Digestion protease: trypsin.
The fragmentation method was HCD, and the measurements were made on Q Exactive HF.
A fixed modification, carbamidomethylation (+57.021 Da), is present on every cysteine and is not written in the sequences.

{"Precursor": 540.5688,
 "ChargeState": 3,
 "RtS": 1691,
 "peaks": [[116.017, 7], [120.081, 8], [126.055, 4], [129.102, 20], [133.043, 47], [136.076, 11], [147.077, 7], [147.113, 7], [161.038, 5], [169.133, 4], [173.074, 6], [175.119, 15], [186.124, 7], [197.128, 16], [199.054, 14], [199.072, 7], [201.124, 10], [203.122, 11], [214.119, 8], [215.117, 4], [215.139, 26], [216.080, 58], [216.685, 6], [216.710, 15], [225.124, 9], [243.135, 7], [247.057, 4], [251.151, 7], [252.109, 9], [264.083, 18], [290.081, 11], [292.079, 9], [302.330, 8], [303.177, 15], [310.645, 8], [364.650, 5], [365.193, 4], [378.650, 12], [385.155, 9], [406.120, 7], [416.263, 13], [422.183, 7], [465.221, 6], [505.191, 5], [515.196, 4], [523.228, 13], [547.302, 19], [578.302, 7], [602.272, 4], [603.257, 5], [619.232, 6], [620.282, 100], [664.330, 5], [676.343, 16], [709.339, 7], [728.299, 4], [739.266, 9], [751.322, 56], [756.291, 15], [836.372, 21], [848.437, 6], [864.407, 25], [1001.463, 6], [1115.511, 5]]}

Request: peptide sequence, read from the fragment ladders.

For the precursor at m/z 540.5688 in charge state 3+, the neutral mass is 1618.685 Da.

Beginning at water plus a proton (19.018), read the y ions from the C-terminus:
y1 175.119: +156.101 = R
y3 422.183: +247.064 = a gap that may be C(+57.02) + S (this step gives no order)
y4 523.228: +101.045 = T
y5 620.282: +97.054 = P
y6 751.322: +131.040 = M
y7 864.407: +113.085 = L/I
y8 1001.463: +137.056 = H
y9 1115.511: +114.048 = N
Difference between MH+ and the last y ion: 504.18 = an open gap

The b-ion series, read from the N-terminus, with a start of 1.007 (one proton):
b2 292.079: +291.072 = a gap that may be C(+57.02) + M (this step gives no order)
b3 406.120: +114.041 = N
b4 505.191: +99.071 = V
b5 619.232: +114.041 = N
b6 756.291: +137.059 = H

Sequence with mass gaps: {291.072}NVNHLMPT{247.064}R. L = Leu or Ile.

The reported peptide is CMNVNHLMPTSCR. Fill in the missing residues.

Gap 291.072 -> C[+57.0215]M (291.071)
Gap 247.064 -> SC[+57.0215] (247.063)
Its calculated mass is 1618.684 Da, and the precursor gives 1618.685.

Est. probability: 99%
Peak identities:
133.04 → a1
175.12 → y1
186.12 → internal NV-CO
214.12 → internal NV
251.15 → internal HL
252.11 → internal NH
264.08 → a2
292.08 → b2
310.65 → y5^2
365.19 → internal NHL
378.65 → b6^2
406.12 → b3
422.18 → y3
465.22 → internal NVNH
505.19 → b4
523.23 → y4
602.27 → y5-H2O
603.26 → y5-NH3
619.23 → b5
620.28 → y5
728.30 → a6
739.27 → b6-NH3
751.32 → y6
756.29 → b6
864.41 → y7
1001.46 → y8
1115.51 → y9
Apparently also in the isolation window: ELCEMLRQ (2+), giving y1 147.08, b2 243.14, y2 303.18, y3 416.26, y4 547.30, y5 676.34, y6 836.37